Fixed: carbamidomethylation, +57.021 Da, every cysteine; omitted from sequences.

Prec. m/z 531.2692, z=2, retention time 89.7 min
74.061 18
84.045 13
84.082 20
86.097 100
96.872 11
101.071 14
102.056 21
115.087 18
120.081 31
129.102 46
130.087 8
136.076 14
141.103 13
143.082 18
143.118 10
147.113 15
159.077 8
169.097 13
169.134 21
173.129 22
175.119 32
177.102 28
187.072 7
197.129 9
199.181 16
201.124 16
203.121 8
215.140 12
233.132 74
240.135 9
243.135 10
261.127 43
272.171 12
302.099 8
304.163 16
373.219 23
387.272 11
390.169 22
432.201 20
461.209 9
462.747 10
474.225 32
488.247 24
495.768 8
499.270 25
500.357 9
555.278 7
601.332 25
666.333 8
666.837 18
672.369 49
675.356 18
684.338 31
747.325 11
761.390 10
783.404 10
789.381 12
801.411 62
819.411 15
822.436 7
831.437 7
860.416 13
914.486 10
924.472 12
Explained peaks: 175.119: y1 | 272.171: y2 | 373.219: y3 | 488.247: y4 | 601.332: y5 | 672.369: y6 | 801.411: y7 | 914.486: y8 | 261.127: b2 | 390.169: b3 | 461.209: b4 | 783.404: y7-H2O | 197.129: b2-CH4SO | 233.132: a2 | 499.270: precursor-CH4SO++ | 74.061: imm(T) | 84.045: imm(E-H2O) | 86.097: imm(L/I) | 102.056: imm(E)
Rank 1: M(+15.99)LEAIDTPR
Confidence in the match: confident, 99%
Chemical formula: C44H76N12O16S
Theoretical neutral mass: 1060.5223 Da
Cleavages seen: 8 of 8
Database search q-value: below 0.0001
Neutral mass: 1060.524 Da
Order taken from the database: none

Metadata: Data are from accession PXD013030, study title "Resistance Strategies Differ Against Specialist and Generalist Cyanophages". Sample conditions: organism: Synechococcus; treatment: cyanophage infection. Peptides were produced with trypsin as the protease. How were the spectra acquired? On Q Exactive, using HCD.